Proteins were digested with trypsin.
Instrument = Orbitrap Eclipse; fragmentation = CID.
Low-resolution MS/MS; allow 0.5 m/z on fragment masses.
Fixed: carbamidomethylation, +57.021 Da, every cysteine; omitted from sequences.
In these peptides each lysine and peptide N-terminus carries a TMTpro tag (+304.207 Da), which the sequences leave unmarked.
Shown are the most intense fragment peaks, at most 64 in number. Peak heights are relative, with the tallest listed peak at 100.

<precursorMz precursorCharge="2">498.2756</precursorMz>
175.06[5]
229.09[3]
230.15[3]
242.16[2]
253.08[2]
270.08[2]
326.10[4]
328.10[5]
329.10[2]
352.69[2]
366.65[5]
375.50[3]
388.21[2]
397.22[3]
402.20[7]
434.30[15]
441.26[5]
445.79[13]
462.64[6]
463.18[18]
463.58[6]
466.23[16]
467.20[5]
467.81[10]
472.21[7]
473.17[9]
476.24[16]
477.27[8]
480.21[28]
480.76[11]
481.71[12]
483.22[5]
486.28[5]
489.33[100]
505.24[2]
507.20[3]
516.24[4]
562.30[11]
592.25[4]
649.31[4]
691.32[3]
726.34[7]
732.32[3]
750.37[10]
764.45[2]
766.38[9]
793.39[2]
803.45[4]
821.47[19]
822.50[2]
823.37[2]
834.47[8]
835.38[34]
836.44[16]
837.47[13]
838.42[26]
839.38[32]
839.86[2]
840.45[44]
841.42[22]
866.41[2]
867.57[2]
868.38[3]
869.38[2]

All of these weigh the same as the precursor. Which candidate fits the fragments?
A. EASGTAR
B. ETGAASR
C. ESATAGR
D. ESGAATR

Best fit: A
The b and y ions that match come to 8 for A, 5 for B, 6 for C and 5 for D.

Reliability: 98%
Explained peaks: y1 = 175.06; y6 = 562.30; b1 = 434.30; b3 = 592.25; b4 = 649.31; b5 = 750.37; b6 = 821.47; y2-NH3 = 229.09; y5-H2O = 473.17; b5-H2O = 732.32; b6-H2O = 803.45; prec-H2O++ = 489.33; b6 isotope = 822.50